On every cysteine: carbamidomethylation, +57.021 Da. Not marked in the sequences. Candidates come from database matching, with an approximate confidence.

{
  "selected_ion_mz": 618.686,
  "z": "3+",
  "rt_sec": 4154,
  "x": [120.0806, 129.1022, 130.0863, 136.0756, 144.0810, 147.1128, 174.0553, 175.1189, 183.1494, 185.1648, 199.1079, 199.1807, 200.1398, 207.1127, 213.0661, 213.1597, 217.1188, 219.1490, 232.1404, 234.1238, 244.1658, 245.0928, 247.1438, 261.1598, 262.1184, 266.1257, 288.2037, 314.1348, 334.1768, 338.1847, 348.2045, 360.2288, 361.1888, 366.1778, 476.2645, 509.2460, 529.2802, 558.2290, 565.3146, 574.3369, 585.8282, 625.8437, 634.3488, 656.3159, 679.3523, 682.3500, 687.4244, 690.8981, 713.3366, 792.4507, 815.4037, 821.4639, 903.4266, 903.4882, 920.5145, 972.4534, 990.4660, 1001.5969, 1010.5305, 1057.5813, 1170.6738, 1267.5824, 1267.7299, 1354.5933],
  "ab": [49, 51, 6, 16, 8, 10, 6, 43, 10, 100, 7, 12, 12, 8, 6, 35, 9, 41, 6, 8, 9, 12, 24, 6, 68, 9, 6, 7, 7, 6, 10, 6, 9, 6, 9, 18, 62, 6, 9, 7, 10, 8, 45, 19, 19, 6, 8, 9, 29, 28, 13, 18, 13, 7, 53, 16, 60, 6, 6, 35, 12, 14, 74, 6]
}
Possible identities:
* LVFNIPLHQINQVYR - 0.99
Modifications: none; Elemental formula: C87H136N24O21; Explained intensity: 36%; Backbone bonds with an ion: 10 of 14; Taxon: Homo sapiens; Precursor neutral mass: 1853.036 Da
Annotated peaks: 175.1189 y1, 338.1847 y2, 565.3146 y4, 679.3523 y5, 529.2802 y8^2, 585.8282 y9^2, 634.3488 y10^2, 690.8981 y11^2, 213.1597 b2, 360.2288 b3, 625.8437 y10-17^2, 185.1648 a2, 348.2045 int. PLH, 361.1888 int. VFN, 476.2645 int. PLHQ, 120.0806 immonium F, 136.0756 immonium Y

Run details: In terms of species, the sample is from Homo sapiens. Sample details: clinical group: histologically normal; time: fetal; material: gut; extract: basic reversed-phase peptide fractionation; method: basic reversed-phase fractionation, LTQ Orbitrap Elite; fraction: 04. Ion dissociation was performed by HCD.